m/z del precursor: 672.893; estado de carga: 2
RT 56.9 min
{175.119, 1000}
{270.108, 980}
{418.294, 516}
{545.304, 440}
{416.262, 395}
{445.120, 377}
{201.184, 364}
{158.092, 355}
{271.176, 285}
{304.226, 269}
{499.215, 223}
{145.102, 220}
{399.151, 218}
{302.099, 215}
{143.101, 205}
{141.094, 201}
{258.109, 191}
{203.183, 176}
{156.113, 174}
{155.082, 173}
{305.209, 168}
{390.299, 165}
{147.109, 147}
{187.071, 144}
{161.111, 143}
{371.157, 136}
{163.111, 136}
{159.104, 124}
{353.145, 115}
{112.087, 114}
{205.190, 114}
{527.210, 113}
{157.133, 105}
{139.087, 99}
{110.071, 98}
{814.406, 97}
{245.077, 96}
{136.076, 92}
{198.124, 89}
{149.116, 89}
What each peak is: 175.119 -> y1; 416.262 -> y4; 545.304 -> y5; 814.406 -> y8; 418.294 -> b1; 158.092 -> y1-NH3; 271.176 -> y2-NH3; 390.299 -> a1; 258.109 -> internal EGA; 270.108 -> internal PGD; 302.099 -> internal GDE; 399.151 -> internal PGDE; 527.210 -> internal PGDEGA; 112.087 -> imm R-NH3; 305.209 -> intact tag
Best candidate: [iTRAQ8plex]-LLPGDEGALR (secure)
Mods: an iTRAQ 8-plex tag on the N-terminus | Theoretical neutral mass: 1343.7716 Da | Source protein: Ectopic P-granules 5 autophagy tethering factor (Epg5, A0A0G2JZ84) | Residues: 2015-2024 | Residues whose order the peaks leave open: P3-D5, G7-L9

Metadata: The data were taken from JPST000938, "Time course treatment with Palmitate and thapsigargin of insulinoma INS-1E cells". Sample source (organism): Rattus rattus. Experimental condition: material: INS-1E insulinoma cells; strain: INS-1E. The peptides result from digestion with trypsin. MS/MS on LTQ Orbitrap Velos, fragmentation by HCD.